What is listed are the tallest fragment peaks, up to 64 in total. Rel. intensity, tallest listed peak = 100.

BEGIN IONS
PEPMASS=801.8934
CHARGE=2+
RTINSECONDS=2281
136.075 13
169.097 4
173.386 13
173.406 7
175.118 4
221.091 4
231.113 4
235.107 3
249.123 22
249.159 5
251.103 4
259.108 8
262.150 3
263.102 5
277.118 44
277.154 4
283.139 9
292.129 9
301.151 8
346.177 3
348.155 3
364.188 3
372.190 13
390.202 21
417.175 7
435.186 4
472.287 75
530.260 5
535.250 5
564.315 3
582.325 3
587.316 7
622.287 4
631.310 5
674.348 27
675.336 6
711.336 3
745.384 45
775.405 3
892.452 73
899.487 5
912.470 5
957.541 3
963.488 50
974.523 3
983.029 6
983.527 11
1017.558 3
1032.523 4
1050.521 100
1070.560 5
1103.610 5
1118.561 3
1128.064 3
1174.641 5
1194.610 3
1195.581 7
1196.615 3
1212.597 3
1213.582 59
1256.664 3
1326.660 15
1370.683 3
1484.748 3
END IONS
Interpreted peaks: immonium Y 136.075, y1 175.118, a2 249.123, int. LY-CO 249.159, int. YS 251.103, b2-H2O 259.108, y2 262.150, b2 277.118, int. LY 277.154, y7-H2O²⁺ 364.188, b3-H2O 372.190, b3 390.202, y4 472.287, b4-H2O 535.250, y5 587.316, b5-H2O 622.287, y6 674.348, b6 711.336, y7 745.384, y8 892.452, y9 963.488, y10 1050.521, y11-H2O 1195.581, y11 1213.582, y12 1326.660
Proposed peptide: EFLYSAFASDPISR
Reliability: 99%
Mods: none; Molecular formula: C74H107N17O23; Theoretical neutral mass: 1601.7726 Da; Matched intensity: 77%; Cleavages seen: 11 of 13; Protein: maltose alpha-D-glucosyltransferase (treS, A0A0D8FYM6); Neutral mass: 1601.772 Da

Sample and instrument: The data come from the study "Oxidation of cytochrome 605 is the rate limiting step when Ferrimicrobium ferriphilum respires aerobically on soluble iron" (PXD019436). The sample derives from Ferrimicrobium acidiphilum DSM 19497. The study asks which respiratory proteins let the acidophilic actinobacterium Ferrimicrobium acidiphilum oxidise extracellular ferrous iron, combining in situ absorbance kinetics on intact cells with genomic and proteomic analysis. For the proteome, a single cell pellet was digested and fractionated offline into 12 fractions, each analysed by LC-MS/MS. Sample details: run type: fraction series; strain: DSM 19497; material: cells; fraction: basic reverse phase fraction 11. The protein sample was treated with trypsin for digestion. Mass spectrometer Orbitrap Fusion, fragmentation HCD.